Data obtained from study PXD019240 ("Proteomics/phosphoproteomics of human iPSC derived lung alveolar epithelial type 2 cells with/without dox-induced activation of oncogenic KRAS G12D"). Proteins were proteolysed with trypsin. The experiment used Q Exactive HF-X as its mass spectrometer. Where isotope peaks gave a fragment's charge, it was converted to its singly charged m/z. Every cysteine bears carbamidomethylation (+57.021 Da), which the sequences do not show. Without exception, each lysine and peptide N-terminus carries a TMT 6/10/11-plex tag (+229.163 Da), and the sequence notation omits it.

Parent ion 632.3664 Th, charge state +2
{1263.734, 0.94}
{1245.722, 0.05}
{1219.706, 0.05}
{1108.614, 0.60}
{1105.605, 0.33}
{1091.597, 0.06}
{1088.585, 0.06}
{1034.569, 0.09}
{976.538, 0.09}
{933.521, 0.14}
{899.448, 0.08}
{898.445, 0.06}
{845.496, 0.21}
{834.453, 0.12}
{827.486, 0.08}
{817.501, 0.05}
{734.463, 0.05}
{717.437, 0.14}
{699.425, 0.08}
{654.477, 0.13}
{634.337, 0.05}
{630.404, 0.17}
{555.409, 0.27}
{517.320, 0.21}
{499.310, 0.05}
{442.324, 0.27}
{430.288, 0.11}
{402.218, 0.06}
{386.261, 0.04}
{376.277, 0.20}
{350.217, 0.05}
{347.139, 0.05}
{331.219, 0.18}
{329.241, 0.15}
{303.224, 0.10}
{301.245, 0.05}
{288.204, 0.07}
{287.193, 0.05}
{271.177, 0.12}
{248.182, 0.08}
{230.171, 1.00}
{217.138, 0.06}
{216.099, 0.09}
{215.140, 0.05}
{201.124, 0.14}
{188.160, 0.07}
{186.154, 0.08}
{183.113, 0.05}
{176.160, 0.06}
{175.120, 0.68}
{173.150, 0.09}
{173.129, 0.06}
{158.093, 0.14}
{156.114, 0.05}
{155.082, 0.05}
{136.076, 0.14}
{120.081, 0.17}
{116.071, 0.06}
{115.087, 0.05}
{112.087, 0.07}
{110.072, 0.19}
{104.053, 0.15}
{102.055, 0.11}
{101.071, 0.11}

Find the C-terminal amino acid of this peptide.
That is arginine (R).

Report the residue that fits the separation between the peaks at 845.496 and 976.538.
Observed difference: 131.042. Matching residue: methionine (M). Residue mass: 131.040.

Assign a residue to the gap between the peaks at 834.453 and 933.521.
Gap: 99.068 | Match: valine (V) | Residue mass: 99.068

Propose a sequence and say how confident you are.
{"TVSLSQMLR": "firm, 99%"}

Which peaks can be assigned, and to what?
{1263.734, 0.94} parent
{1245.722, 0.05} none
{1219.706, 0.05} none
{1108.614, 0.60} none
{1105.605, 0.33} none
{1091.597, 0.06} none
{1088.585, 0.06} none
{1034.569, 0.09} none
{976.538, 0.09} b7
{933.521, 0.14} y8
{899.448, 0.08} none
{898.445, 0.06} none
{845.496, 0.21} b6
{834.453, 0.12} y7
{827.486, 0.08} b6-18
{817.501, 0.05} a6
{734.463, 0.05} none
{717.437, 0.14} b5
{699.425, 0.08} b5-18
{654.477, 0.13} none
{634.337, 0.05} y5
{630.404, 0.17} b4
{555.409, 0.27} none
{517.320, 0.21} b3
{499.310, 0.05} b3-18
{442.324, 0.27} none
{430.288, 0.11} b2
{402.218, 0.06} y3-17
{386.261, 0.04} none
{376.277, 0.20} none
{350.217, 0.05} none
{347.139, 0.05} int(SQM)
{331.219, 0.18} b1
{329.241, 0.15} none
{303.224, 0.10} a1
{301.245, 0.05} none
{288.204, 0.07} y2
{287.193, 0.05} none
{271.177, 0.12} y2-17
{248.182, 0.08} none
{230.171, 1.00} whole tag
{217.138, 0.06} none
{216.099, 0.09} none
{215.140, 0.05} none
{201.124, 0.14} none
{188.160, 0.07} none
{186.154, 0.08} none
{183.113, 0.05} none
{176.160, 0.06} none
{175.120, 0.68} y1
{173.150, 0.09} none
{173.129, 0.06} none
{158.093, 0.14} y1-17
{156.114, 0.05} none
{155.082, 0.05} none
{136.076, 0.14} none
{120.081, 0.17} none
{116.071, 0.06} none
{115.087, 0.05} none
{112.087, 0.07} Imm-R-17
{110.072, 0.19} none
{104.053, 0.15} Imm-M
{102.055, 0.11} none
{101.071, 0.11} Imm-Q

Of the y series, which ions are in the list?
y1, y2, y5, y7 and y8.

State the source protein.
Protein NOXP20 (FAM114A1, Q8IWE2), residues 259 to 267.

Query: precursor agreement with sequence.
Error in ppm: -2.9 (calculated m/z 632.3683).